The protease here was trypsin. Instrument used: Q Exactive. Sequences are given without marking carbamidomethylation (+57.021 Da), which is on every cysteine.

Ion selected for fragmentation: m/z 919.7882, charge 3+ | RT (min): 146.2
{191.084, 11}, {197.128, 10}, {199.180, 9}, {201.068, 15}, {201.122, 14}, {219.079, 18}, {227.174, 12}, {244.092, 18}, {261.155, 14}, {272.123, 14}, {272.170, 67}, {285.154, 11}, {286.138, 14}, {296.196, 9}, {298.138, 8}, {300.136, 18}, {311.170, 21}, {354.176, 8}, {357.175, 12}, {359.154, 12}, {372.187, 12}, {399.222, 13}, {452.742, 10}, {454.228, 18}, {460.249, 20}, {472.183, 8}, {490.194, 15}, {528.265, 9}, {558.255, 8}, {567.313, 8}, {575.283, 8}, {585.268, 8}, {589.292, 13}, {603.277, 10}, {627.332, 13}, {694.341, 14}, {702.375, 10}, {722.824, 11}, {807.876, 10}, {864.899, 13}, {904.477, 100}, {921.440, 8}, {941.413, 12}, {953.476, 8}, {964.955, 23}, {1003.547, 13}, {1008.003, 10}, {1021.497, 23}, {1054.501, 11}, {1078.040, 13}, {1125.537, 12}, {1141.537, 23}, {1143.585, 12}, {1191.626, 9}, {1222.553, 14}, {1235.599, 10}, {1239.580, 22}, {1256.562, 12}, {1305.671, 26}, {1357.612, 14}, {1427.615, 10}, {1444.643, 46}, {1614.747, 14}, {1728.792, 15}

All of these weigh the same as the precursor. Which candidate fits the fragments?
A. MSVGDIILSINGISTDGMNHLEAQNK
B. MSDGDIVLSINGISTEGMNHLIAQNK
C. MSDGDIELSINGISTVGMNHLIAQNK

MSVGDIILSINGISTDGMNHLEAQNK, candidate A. A count of matched b and y ions gives 21 for A, 3 for B and 3 for C.

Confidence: very strong, 99%
Peak assignments: {"y2": 261.155, "y4": 460.249, "y5": 589.292, "y6": 702.375, "y8": 953.476, "y10": 1141.537, "y11": 1256.562, "y12": 1357.612, "y13": 1444.643, "y13²⁺": 722.824, "y15": 1614.747, "y15²⁺": 807.876, "y16": 1728.792, "y16²⁺": 864.899, "y17²⁺": 921.440, "y18²⁺": 964.955, "y19²⁺": 1021.497, "y20²⁺": 1078.040, "b2": 219.079, "b5": 490.194, "b6": 603.277, "y3-NH3": 372.187, "y13-NH3": 1427.615, "b2-H2O": 201.068, "b3-H2O": 300.136, "b5-H2O": 472.183, "b6-H2O": 585.268, "a2": 191.084, "a6": 575.283, "int II-CO": 199.180, "int LS": 201.122, "int II": 227.174, "int VGD": 272.123, "int ING": 285.154, "int GDI": 286.138, "int SVGD": 359.154, "int GDII": 399.222}